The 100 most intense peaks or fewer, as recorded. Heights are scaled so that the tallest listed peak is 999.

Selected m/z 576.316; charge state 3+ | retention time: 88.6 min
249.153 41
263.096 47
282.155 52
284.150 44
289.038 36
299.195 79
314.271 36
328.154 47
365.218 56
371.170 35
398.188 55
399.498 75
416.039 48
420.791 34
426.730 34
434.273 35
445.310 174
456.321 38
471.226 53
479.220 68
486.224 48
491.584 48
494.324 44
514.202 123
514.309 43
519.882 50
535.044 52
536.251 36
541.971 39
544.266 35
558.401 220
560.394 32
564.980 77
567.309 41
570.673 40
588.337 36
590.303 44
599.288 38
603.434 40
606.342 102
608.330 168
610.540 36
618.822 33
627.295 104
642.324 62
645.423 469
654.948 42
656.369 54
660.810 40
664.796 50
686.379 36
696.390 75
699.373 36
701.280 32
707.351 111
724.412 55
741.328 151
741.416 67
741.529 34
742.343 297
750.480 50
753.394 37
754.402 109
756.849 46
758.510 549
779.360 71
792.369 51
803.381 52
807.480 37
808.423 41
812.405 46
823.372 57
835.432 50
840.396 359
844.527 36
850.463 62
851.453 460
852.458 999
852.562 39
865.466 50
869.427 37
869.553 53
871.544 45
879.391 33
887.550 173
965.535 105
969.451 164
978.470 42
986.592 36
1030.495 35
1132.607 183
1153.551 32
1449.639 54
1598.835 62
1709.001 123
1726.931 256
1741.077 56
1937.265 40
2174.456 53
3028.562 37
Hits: {"DFNHINVELSLLGKK": "confident"}
Theoretical neutral mass: 1725.9414 Da | Intensity explained: 33% | Bonds covered: 8 of 14 | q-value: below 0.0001 | Source protein: Large ribosomal subunit protein uL6 (RPL9, P32969)
Interpreted peaks: y4 = 445.31 | y5 = 558.40 | y6 = 645.42 | y7 = 758.51 | y8 = 887.55 | b4 = 514.20 | b5 = 627.30 | b6 = 741.33 | b6++ = 371.17 | b7 = 840.40 | b8 = 969.45 | y8-H2O = 869.55 | y13-NH3++ = 724.41 | b7-NH3 = 823.37 | a5 = 599.29 | a7 = 812.41 | parent = 1726.93

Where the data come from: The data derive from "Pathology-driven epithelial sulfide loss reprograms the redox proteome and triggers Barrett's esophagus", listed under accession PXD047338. The sample is from Homo sapiens. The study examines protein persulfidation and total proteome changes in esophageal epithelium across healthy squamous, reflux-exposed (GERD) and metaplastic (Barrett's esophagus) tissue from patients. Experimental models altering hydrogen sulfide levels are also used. Conditions of this sample: material: esophageal biopsy. Protease for the digest: trypsin. MS/MS acquired on timsTOF Pro 2.